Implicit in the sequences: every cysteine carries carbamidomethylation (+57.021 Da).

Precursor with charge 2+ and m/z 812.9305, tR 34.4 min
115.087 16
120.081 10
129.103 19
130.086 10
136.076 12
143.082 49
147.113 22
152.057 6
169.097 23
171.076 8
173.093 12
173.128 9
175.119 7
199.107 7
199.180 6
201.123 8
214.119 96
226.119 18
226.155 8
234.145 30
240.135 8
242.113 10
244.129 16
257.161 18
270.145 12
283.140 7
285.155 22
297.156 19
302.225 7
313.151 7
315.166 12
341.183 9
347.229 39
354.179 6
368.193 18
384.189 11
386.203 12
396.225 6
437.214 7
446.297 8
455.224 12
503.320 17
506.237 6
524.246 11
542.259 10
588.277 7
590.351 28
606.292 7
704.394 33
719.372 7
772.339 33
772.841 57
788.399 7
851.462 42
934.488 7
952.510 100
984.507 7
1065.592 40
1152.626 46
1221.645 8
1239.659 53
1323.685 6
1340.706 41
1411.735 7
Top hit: LIMDSLHIAAQEQR (about even, 50%)
Precursor neutral mass: 1623.846 Da
Labelled peaks:
y8 952.510
y10 1152.626
b10 1065.592
b4-H2O 455.224
b5-H2O 542.259
y8-H2O 934.488
y1 175.119
a2 199.180

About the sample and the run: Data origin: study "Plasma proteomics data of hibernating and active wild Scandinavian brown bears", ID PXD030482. This one is from Ursus arctos arctos. Conditions of this sample: material: blood plasma (EDTA); extract: 50K MWCO filter permeate. Digestion of the proteins employed trypsin. Peptides were fragmented with HCD and the spectra were recorded on Q Exactive HF.